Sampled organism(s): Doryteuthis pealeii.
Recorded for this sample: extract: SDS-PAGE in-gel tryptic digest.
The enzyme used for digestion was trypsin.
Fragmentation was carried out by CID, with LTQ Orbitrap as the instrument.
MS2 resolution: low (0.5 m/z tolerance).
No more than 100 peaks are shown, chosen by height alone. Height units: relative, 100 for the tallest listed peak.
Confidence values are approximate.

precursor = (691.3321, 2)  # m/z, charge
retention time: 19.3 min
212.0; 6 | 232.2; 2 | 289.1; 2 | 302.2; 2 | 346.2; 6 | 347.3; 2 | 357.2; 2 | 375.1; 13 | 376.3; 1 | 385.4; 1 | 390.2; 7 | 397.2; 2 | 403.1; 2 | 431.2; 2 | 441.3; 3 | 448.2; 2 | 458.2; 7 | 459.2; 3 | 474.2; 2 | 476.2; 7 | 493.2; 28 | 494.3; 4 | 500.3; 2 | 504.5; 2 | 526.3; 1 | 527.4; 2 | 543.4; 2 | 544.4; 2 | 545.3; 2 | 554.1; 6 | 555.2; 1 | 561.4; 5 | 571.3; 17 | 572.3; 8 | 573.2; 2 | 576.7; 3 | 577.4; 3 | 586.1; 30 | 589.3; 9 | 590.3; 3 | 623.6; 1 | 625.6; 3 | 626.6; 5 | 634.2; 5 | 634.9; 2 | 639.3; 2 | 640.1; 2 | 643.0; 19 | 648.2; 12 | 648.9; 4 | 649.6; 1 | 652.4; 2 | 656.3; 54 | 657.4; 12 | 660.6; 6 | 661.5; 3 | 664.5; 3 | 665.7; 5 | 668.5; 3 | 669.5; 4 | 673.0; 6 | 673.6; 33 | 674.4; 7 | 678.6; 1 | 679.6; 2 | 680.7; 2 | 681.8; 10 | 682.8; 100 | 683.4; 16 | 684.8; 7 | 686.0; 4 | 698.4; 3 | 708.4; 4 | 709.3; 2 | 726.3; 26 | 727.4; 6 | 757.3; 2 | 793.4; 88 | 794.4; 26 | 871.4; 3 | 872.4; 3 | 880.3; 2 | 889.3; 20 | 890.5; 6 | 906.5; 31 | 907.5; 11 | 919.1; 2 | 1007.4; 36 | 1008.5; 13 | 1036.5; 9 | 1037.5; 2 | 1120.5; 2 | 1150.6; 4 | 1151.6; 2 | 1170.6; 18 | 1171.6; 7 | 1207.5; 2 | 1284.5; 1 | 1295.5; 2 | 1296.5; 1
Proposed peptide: PNYTLHYFNGR, probability 99%
Mods: none
Calculated mass: 1380.6575 Da
Bond coverage: 10 of 10
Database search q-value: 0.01
From protein: S-crystallin (Scry, A0A8E6P5D3)
Residues: 34-44
Peptide ends: one end was not made by the enzyme
Stretches of unproven order: none
Peak annotations: 232.2: y2; 346.2: y3; 493.2: y4; 656.3: y5; 793.4: y6; 906.5: y7; 1007.4: y8; 1170.6: y9; 586.1: y9++; 643.0: y10++; 212.0: b2; 375.1: b3; 589.3: b5; 726.3: b6; 889.3: b7; 1036.5: b8; 1150.6: b9; 1207.5: b10; 357.2: b3-H2O; 458.2: b4-H2O; 571.3: b5-H2O; 708.4: b6-H2O; 871.4: b7-H2O; 448.2: a4; 698.4: a6; 682.8: prec-H2O++; 376.3: b3 M+1; 494.3: y4 M+1; 572.3: b5-H2O M+1; 590.3: b5 M+1; 657.4: y5 M+1; 727.4: b6 M+1; 794.4: y6 M+1; 890.5: b7 M+1; 907.5: y7 M+1; 1008.5: y8 M+1; 1037.5: b8 M+1; 1151.6: b9 M+1; 1171.6: y9 M+1